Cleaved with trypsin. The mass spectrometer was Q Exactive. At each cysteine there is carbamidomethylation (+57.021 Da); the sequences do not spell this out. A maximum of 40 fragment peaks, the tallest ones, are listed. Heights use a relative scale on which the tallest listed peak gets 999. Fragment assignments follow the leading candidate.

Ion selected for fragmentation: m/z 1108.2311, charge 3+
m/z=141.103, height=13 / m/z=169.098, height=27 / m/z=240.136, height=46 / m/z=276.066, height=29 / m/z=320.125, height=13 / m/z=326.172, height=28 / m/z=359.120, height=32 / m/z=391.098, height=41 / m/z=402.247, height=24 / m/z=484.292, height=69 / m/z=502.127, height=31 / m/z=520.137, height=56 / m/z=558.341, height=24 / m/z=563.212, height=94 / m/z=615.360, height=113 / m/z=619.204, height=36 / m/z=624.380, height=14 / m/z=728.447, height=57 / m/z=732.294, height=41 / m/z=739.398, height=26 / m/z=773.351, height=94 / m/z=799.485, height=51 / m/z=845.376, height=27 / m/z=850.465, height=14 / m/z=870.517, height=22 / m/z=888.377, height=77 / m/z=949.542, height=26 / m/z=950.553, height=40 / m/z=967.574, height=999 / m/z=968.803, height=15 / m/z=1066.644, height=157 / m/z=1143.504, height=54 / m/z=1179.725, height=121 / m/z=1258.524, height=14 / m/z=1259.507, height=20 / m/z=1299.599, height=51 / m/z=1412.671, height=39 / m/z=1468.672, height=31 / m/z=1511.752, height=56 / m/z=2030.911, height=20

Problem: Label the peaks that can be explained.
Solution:
402.247: y3
558.341: y5
615.360: y6
728.447: y7
799.485: y8
870.517: y9
967.574: y10
484.292: y10++
1066.644: y11
1179.725: y12
320.125: b3
563.212: b6
773.351: b8
888.377: b9
1299.599: b13
1412.671: b14
1511.752: b15
950.553: y10-NH3
141.103: int PA-CO
169.098: int PA
240.136: int PAA
276.066: int DC
326.172: int DPI
359.120: int DGAD
520.137: int EDCD

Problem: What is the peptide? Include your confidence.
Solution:
1) GFDGADPIDPNSILVEDCDILVPAALGGVINR [99%]

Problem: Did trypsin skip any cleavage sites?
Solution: No missed cleavages.